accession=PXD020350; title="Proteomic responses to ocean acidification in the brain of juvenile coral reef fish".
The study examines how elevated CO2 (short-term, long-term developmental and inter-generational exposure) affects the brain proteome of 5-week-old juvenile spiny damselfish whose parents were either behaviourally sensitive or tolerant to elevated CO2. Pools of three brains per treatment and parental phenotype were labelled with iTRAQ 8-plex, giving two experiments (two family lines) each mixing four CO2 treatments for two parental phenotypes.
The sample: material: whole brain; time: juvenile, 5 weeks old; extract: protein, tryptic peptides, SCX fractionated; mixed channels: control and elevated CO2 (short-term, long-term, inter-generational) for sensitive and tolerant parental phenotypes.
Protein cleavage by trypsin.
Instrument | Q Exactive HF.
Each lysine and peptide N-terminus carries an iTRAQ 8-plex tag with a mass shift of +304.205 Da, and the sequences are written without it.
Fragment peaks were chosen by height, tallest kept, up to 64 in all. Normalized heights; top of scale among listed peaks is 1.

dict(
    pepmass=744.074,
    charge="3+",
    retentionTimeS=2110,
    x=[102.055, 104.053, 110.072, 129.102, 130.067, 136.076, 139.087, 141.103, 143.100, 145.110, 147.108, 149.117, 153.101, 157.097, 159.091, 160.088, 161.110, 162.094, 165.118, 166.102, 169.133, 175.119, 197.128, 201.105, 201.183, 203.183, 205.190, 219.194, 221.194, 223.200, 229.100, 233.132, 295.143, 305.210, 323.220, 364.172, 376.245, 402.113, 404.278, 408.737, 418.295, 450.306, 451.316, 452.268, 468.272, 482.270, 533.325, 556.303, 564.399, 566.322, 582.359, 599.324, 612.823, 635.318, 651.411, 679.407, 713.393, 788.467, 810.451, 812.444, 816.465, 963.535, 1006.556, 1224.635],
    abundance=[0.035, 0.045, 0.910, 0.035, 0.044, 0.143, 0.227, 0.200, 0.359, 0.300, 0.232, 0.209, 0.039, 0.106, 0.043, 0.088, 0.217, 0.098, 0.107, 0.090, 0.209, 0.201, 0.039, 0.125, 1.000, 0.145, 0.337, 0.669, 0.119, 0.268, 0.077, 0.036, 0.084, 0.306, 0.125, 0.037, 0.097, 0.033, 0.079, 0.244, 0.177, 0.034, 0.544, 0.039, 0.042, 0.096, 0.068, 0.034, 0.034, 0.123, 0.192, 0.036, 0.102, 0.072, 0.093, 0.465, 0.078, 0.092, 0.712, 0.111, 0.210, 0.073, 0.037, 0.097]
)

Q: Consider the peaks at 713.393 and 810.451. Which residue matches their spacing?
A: The two peaks differ by 97.058; this matches proline (P), residue mass 97.053.

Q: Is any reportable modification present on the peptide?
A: No, nothing to report.

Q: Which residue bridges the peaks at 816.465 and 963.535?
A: Peak-to-peak difference 147.070; matches phenylalanine (F), residue mass 147.068.

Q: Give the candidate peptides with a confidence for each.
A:
1. FGGLHFFNPVPMMK	0.99

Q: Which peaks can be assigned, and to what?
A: 104.053 -> imm M, 110.072 -> imm H, 305.210 -> intact tag, 408.737 -> b(5)++, 451.316 -> y(1), 482.270 -> b(6)++, 566.322 -> b(3), 582.359 -> y(2), 612.823 -> b(8)++, 651.411 -> a(4), 679.407 -> b(4), 713.393 -> y(3), 788.467 -> a(5), 810.451 -> y(4), 816.465 -> b(5), 963.535 -> b(6), 1224.635 -> b(8)

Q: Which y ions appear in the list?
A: y1, y2, y3 and y4.

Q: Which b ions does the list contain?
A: b3, b4, b5, b6 and b8.